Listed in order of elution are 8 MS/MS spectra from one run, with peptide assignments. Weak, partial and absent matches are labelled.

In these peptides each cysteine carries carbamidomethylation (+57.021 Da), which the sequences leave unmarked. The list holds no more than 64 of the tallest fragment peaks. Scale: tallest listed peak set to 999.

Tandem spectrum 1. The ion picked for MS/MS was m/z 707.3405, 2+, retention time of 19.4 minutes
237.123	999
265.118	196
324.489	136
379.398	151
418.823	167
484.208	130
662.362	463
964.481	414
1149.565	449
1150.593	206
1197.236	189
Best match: TYGQSTNPQVYR
How sure: 0.90
Modified residues: none
Matched intensity: 72%
Bond coverage: 3 of 11
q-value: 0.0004
Measured neutral mass: 1412.666 Da
Matched peaks: 237.12 = a2+ | 265.12 = b2+ | 662.36 = y5+ | 964.48 = y8+ | 1149.57 = y10+

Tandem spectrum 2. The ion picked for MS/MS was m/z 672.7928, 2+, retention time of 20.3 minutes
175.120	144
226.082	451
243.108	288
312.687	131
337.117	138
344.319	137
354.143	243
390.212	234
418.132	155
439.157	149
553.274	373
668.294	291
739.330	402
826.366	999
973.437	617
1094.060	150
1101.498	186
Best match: ENQFSADYTNR
How sure: 0.99
Modified residues: none
Matched intensity: 83%
Bond coverage: 8 of 10
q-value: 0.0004
Measured neutral mass: 1343.571 Da
Matched peaks: 175.12 = y1+ | 226.08 = b2-H2O+ | 243.11 = int(NQ) | 354.14 = b3-H2O+ | 390.21 = y3+ | 553.27 = y4+ | 668.29 = y5+ | 739.33 = y6+ | 826.37 = y7+ | 973.44 = y8+ | 1101.50 = y9+

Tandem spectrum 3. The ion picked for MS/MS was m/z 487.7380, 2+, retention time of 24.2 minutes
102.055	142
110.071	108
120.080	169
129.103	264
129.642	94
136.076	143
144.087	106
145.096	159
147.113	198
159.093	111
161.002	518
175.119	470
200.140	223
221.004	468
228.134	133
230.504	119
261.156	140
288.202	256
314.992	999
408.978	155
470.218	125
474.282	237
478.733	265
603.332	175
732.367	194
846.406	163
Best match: QNEEWLR
How sure: 0.99
Modified residues: none
Matched intensity: 33%
Bond coverage: 6 of 6
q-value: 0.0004
Measured neutral mass: 973.461 Da
Matched peaks: 102.06 = imm. E | 159.09 = imm. W | 175.12 = y1+ | 288.20 = y2+ | 474.28 = y3+ | 478.73 = parent-H2O++ | 603.33 = y4+ | 732.37 = y5+ | 846.41 = y6+

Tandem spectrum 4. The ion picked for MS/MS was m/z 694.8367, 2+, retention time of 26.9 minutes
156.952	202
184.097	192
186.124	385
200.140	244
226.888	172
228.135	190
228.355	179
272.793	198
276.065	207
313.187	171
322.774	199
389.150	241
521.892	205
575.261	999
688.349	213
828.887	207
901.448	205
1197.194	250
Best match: ICDVNVLPCNGK
How sure: 0.90
Modified residues: only the fixed ones
Matched intensity: 48%
Bond coverage: 4 of 11
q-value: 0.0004
Measured neutral mass: 1387.659 Da
Matched peaks: 186.12 = y2-H2O+ | 313.19 = int(VNV) | 389.15 = b3+ | 575.26 = y5+ | 688.35 = y6+ | 901.45 = y8+

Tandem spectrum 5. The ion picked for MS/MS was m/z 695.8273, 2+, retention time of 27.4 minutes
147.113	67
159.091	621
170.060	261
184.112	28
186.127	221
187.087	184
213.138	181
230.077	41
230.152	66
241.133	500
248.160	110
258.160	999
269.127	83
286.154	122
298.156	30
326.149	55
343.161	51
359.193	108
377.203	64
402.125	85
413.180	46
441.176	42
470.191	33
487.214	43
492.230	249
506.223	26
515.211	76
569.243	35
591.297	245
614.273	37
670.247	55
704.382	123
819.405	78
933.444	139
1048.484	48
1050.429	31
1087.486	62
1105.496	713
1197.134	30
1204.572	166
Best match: WVGDNDIVDETK
How sure: 0.99
Modified residues: none
Matched intensity: 68%
Bond coverage: 11 of 11
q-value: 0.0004
Measured neutral mass: 1389.640 Da
Matched peaks: 147.11 = y1+ | 159.09 = imm. W | 230.08 = int(DN) | 230.15 = y2-H2O+ | 248.16 = y2+ | 258.16 = a2+ | 286.15 = b2+ | 343.16 = int(NDI) | 359.19 = y3-H2O+ | 377.20 = y3+ | 402.13 = int(GDND) | 492.23 = y4+ | 591.30 = y5+ | 670.25 = b6-NH3+ | 704.38 = y6+ | 819.41 = y7+ | 933.44 = y8+ | 1048.48 = y9+ | 1087.49 = y10-H2O+ | 1105.50 = y10+ | 1204.57 = y11+

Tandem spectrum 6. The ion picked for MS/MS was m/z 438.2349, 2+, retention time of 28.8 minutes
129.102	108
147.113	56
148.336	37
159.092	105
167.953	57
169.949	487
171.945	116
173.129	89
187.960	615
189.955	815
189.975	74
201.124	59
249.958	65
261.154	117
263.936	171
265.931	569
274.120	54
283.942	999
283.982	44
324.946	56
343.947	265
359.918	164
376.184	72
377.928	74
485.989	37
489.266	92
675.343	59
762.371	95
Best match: LSWLDNK
How sure: 0.90
Modified residues: none
Matched intensity: 15%
Bond coverage: 6 of 6
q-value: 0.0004
Measured neutral mass: 874.455 Da
Matched peaks: 129.10 = y1-H2O+ | 147.11 = y1+ | 159.09 = imm. W | 173.13 = a2+ | 201.12 = b2+ | 261.15 = y2+ | 376.18 = y3+ | 489.27 = y4+ | 675.34 = y5+ | 762.37 = y6+

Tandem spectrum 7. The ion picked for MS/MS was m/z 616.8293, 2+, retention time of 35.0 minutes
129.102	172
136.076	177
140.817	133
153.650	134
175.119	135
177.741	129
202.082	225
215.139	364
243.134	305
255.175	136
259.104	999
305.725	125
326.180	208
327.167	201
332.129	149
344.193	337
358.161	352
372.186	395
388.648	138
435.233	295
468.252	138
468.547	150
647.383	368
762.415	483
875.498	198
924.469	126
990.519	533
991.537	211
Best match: LEDIDVLPYR
How sure: 0.99
Modified residues: none
Matched intensity: 44%
Bond coverage: 6 of 9
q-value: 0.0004
Measured neutral mass: 1231.644 Da
Matched peaks: 136.08 = imm. Y | 175.12 = y1+ | 215.14 = a2+ | 243.13 = b2+ | 358.16 = b3+ | 435.23 = y3+ | 647.38 = y5+ | 762.42 = y6+ | 875.50 = y7+ | 990.52 = y8+

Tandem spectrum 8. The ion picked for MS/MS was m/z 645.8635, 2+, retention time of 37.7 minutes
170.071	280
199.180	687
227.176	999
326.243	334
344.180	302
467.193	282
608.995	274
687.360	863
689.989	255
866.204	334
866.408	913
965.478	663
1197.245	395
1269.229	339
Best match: LLVHQRMHTR
How sure: 0.60
Runners-up: anything else (prob. 0.40)
Measured neutral mass: 1289.712 Da
Matched peaks: 199.18 = a2+ | 227.18 = b2+ | 326.24 = b3+ | 965.48 = y7+

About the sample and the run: BioID proximity labelling in gametocytes, streptavidin enrichment of biotinylated proteins, then LC-MS/MS proteomics. Experimental condition: organism: Plasmodium falciparum. Protease for the digest: trypsin. For these spectra the fragmentation method was HCD.